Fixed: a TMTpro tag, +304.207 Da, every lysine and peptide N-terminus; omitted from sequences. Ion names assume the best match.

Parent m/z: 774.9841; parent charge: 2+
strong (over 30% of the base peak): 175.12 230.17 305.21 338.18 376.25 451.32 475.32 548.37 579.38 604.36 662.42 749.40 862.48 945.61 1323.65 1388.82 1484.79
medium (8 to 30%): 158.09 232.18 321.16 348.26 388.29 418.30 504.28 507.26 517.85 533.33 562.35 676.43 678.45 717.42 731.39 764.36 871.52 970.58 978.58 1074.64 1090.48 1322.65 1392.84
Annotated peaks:
- intact tag, 305.21
- a1, 348.26
- b1, 376.25
- y1, 451.32
- b2, 475.32
- y2-17, 562.35
- y2, 579.38
- b3, 604.36
- y3, 678.45
- b6, 871.52
- y6, 945.61
- b7, 970.58
- y7, 1074.64
Peptide: AVEPGLVQK - 0.99
Mods: only the fixed ones; Formula: C58[13C]14H123N13[15N]4O19; Precursor mass error: +0.3 ppm; Share of listed intensity explained: 39%; Order not shown by the fragments: P4-L6

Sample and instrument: The sample was obtained from Mus musculus. The sample: strain: C57BL/6J; genotype: wild type; mixed in run: ages 6, 15, 24 and 30 months. The peptides result from digestion with trypsin. Instrument = Orbitrap Fusion Lumos.